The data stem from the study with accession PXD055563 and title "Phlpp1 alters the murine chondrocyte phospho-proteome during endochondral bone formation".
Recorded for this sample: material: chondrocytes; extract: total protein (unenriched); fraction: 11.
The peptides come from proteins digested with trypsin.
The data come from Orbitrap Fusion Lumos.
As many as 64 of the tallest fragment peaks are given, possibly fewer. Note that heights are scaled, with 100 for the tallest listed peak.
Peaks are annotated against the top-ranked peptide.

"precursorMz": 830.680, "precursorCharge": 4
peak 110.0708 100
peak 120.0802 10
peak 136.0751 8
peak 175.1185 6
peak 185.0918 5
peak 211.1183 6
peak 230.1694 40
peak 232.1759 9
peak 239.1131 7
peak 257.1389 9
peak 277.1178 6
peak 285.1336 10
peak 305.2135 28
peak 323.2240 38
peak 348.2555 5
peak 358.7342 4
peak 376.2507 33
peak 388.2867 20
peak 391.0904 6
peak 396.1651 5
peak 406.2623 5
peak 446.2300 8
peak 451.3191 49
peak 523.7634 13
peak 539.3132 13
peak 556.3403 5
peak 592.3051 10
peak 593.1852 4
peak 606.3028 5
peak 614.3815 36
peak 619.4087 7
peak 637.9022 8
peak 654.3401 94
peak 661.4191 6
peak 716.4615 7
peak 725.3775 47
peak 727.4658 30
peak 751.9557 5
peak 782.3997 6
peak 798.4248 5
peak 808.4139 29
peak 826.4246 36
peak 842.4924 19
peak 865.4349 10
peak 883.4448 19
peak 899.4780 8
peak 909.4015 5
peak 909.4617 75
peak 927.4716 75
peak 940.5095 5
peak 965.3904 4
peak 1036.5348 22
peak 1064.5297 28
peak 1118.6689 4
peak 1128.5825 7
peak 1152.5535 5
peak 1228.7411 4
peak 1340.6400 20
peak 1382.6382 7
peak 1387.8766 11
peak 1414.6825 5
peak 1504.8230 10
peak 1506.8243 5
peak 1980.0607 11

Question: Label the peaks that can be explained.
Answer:
| m/z | ion |
|---|---|
| 451.3191 | y1 |
| 614.3815 | y2 |
| 727.4658 | y3 |
| 842.4924 | y4 |
| 637.9022 | y5++ |
| 1387.8766 | y6 |
| 751.9557 | y7++ |
| 1980.0607 | y11 |
| 1128.5825 | y13++ |
| 376.2507 | b1 |
| 539.3132 | b2 |
| 654.3401 | b3 |
| 725.3775 | b4 |
| 826.4246 | b5 |
| 927.4716 | b6 |
| 1064.5297 | b7 |
| 606.3028 | b8++ |
| 1340.6400 | b9 |
| 909.4015 | b13++ |
| 808.4139 | b5-H2O |
| 909.4617 | b6-H2O |
| 523.7634 | b7-H2O++ |
| 348.2555 | a1 |
| 798.4248 | a5 |
| 899.4780 | a6 |
| 1036.5348 | a7 |
| 211.1183 | int. TH-CO |
| 239.1131 | int. TH |
| 257.1389 | int. HF-CO |
| 277.1178 | int. FE |
| 285.1336 | int. HF |
| 391.0904 | int. C(cam)DD |
| 661.4191 | int. DIK(tmtpro) |
| 110.0708 | imm. H |
| 120.0802 | imm. F |
| 136.0751 | imm. Y |
| 305.2135 | whole tag |

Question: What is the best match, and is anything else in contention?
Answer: (tmtpro)-AYDATTHFETTC(cam)DDIK(tmtpro)DIYK(tmtpro)
Posterior probability: 99%